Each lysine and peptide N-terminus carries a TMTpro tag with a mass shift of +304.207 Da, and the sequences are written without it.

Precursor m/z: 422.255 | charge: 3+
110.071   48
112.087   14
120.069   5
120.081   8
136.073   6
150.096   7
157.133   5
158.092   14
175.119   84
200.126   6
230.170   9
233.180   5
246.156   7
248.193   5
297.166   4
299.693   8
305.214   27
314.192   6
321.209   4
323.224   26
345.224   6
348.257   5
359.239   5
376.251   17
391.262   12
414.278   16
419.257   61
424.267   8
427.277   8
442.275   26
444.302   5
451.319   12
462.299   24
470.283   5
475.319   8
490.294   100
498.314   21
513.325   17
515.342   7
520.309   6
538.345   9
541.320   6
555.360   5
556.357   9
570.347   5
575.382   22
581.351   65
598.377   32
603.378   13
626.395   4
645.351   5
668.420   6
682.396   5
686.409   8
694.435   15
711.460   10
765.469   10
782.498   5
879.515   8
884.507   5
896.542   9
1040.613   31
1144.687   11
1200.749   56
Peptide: NAIM[Oxidation]AIRR
Match confidence: 0.80
Runners-up: NALM[Oxidation]AIRR - 0.20
Measured neutral mass: 1263.743 Da
Assigned peaks under the best match: 490.29 is b2; 175.12 is y1; 419.26 is b1; 598.38 is y5-CH4SO; 305.21 is intact tag; 462.30 is a2; 575.38 is a3; 498.31 is y4-NH3; 112.09 is immonium R-NH3; 158.09 is y1-NH3; 603.38 is b3; 391.26 is a1; 711.46 is y6-CH4SO; 427.28 is y3-NH3; 515.34 is y4; 314.19 is y2-NH3; 782.50 is y7-CH4SO; 645.35 is y5-NH3; 444.30 is y3

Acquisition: Origin (species): Mus musculus. Proteolytic enzyme: trypsin. Data acquired on Orbitrap Fusion Lumos.